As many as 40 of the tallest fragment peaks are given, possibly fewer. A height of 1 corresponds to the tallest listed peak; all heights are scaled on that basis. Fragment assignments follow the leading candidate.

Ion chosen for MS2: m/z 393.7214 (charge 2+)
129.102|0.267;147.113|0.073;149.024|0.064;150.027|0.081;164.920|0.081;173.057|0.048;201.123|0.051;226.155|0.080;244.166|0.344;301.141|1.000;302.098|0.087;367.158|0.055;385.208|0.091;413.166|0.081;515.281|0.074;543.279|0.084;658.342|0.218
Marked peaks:
- y1, 147.113
- y2, 244.166
- y6, 658.342
- b5, 543.279
- y1-H2O, 129.102
- y2-H2O, 226.155
- b4-NH3, 413.166
- a5, 515.281
- parent-NH3²⁺, 385.208
- int GDE, 302.098
Proposed peptide: KGDELPK (confidence 95%)
Molecular formula: C34H59N9O12
Monoisotopic mass: 785.4283 Da
Intensity explained: 50%
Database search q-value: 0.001
From protein: Allergen Asp f 4 (AFUA_2G03830, O60024)
Order not fixed by the main ion series: G2-L5

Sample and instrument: Sample details: material: resting conidia. Digestion protease: trypsin. The mass spectrometer used for acquisition was Q Exactive.